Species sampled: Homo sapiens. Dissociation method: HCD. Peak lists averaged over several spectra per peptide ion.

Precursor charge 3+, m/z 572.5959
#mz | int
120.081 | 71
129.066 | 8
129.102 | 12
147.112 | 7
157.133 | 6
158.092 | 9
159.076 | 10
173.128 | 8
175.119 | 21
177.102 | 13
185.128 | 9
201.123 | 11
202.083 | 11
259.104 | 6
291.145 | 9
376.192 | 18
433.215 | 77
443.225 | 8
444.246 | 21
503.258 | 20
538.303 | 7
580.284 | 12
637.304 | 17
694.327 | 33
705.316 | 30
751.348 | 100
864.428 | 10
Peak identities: y1 (175.119), y4 (376.192), y5 (433.215), y6 (580.284), y7 (637.304), y8 (694.327), y9 (751.348), y10 (864.428), b3 (202.083), b4 (259.104), y1-NH3 (158.092), int(SA) (159.076), int(SL-CO) (173.128), int(SL) (201.123), immonium F (120.081)
Possible sequences:
1. GGSGGGFSASSLGGGFGGGSR	confident
PTMs: none
Calculated mass: 1714.7659 Da
Protein: Keratin, type I cytoskeletal 9 (KRT9, P35527)
Organism: Homo sapiens
Order not shown by the fragments: G1-S3, G5-S11, G18-S20